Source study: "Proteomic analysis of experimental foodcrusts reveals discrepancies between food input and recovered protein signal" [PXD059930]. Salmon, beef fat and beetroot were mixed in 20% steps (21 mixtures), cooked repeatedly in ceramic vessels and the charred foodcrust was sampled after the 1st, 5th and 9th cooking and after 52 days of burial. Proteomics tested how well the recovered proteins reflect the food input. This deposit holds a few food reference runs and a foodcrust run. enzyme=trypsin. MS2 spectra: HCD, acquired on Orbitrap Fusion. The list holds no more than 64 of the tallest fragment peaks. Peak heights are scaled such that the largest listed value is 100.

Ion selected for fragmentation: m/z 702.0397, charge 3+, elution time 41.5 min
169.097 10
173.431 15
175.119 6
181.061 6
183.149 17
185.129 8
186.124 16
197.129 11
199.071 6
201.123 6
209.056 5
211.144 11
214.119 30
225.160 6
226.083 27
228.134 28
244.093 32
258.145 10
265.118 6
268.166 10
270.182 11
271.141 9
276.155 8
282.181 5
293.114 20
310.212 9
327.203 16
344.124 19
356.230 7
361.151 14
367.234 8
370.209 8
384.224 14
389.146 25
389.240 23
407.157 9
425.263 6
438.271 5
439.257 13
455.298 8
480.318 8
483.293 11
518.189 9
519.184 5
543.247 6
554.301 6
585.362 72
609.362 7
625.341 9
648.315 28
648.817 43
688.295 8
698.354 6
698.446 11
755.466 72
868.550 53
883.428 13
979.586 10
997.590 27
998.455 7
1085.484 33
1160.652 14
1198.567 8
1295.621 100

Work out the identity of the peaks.
175.119 y1, 186.124 a3, 214.119 b3, 270.182 internal GVL, 310.212 internal VPI, 327.203 b4, 356.230 a5, 384.224 b5, 425.263 y3, 455.298 a6, 483.293 b6, 543.247 y9^2, 554.301 y4, 625.341 y5, 648.315 y11^2, 648.817 y11^2 isotope, 883.428 y7, 998.455 y8, 1085.484 y9, 1198.567 y10, 1295.621 y11

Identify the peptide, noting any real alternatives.
GGVLGVINVPISDEEAEHLR [99%]

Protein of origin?
L-lactate dehydrogenase (BVRB_5g122810, A0A0J8BA87, Beta vulgaris), residues 316 to 335.

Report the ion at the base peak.
Ion: y11. m/z: 1295.621. Corresponds to the last 11 residues (PISDEEAEHLR), charge 1+.

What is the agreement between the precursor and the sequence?
The error is +0.6 ppm, given a calculated m/z of 702.0393.